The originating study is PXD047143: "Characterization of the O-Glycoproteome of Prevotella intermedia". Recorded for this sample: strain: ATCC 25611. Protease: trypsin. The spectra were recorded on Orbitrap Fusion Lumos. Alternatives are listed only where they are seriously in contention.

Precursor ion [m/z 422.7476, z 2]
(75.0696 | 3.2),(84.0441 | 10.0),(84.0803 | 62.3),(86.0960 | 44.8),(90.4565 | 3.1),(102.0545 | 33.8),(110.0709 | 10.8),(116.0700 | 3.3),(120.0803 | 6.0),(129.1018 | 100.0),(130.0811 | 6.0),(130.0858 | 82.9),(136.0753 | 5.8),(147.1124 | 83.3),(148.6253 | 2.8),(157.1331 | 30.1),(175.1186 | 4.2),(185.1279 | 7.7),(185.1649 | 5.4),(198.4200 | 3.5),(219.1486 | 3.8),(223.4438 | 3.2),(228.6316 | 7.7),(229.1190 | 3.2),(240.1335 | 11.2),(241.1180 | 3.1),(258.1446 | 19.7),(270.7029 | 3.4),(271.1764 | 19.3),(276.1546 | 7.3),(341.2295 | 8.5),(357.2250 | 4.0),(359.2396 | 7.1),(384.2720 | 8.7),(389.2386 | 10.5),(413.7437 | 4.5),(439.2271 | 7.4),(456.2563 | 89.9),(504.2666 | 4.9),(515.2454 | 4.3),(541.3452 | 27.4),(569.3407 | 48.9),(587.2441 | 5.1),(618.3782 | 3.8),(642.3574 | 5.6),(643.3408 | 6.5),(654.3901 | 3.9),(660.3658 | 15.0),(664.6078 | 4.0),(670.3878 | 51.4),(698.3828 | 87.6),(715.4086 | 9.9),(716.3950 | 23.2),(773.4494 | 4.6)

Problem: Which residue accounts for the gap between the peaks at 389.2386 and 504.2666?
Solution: The two peaks differ by 115.0280; this matches aspartate (D), residue mass 115.0269.

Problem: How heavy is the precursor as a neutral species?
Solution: Applying (m/z − 1.00728) × 2 yields 843.481 Da.

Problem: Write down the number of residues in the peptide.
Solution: 7 residues long.

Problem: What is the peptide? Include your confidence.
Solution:
  AIRDIEK (99%)

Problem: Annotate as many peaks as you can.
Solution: 147.11 [y1] | 276.15 [y2] | 389.24 [y3] | 504.27 [y4] | 660.37 [y5] | 773.45 [y6] | 185.13 [b2] | 341.23 [b3] | 456.26 [b4] | 228.63 [b4^2] | 569.34 [b5] | 698.38 [b6] | 129.10 [y1-H2O] | 130.09 [y1-NH3] | 258.14 [y2-H2O] | 642.36 [y5-H2O] | 643.34 [y5-NH3] | 439.23 [b4-NH3] | 157.13 [a2] | 541.35 [a5] | 670.39 [a6] | 413.74 [precursor-H2O^2] | 229.12 [int. DI] | 84.04 [imm E-H2O] | 84.08 [imm K-NH3] | 86.10 [imm L/I] | 102.05 [imm E]

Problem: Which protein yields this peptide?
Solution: Ribosome-recycling factor (frr, A0A0H5B560), residues 76 to 82.

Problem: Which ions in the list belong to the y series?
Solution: y1, y2, y3, y4, y5 and y6.